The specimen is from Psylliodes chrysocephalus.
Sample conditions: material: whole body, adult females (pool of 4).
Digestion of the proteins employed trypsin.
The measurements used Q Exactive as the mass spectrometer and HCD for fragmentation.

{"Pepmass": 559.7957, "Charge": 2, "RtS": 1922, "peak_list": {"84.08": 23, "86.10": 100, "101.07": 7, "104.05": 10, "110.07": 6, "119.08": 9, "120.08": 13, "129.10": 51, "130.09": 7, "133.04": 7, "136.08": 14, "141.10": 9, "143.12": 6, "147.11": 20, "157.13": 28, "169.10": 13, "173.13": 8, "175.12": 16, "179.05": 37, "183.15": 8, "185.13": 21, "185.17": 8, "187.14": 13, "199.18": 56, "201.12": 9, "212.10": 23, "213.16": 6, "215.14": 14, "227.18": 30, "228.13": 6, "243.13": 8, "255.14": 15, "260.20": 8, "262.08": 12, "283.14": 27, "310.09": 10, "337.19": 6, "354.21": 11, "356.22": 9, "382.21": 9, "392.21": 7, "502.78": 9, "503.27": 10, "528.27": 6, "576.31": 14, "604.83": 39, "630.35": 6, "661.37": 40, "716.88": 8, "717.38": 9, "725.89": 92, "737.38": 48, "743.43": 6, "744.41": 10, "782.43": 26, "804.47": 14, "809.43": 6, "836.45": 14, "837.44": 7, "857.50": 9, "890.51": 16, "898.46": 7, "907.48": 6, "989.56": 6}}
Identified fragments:
* 147.11 = y1
* 260.20 = y2
* 737.38 = y7
* 836.45 = y8
* 907.48 = y9
* 502.78 = y10++
* 212.10 = b3
* 283.14 = b4
* 382.21 = b5
* 129.10 = y1-H2O
* 130.09 = y1-NH3
* 255.14 = a4
* 354.21 = a5
* 228.13 = int. AVG
* 84.08 = imm K-NH3
* 86.10 = imm L/I
* 120.08 = imm F
Assignment: GGPAVGFGDTIK (99%)
Mods: none
Elemental formula: C50H79N13O16
Theoretical neutral mass: 1117.5768 Da
Precursor error: +0.1 ppm
Bond coverage: 6 of 11
Protein match: Serine hydrolase domain-containing protein (PSYICH_LOCUS11955, A0A9P0D576)
Residues: 102-113
Species: Psylliodes chrysocephalus
Neutral mass: 1117.577 Da
Order not shown by the fragments: G6-T10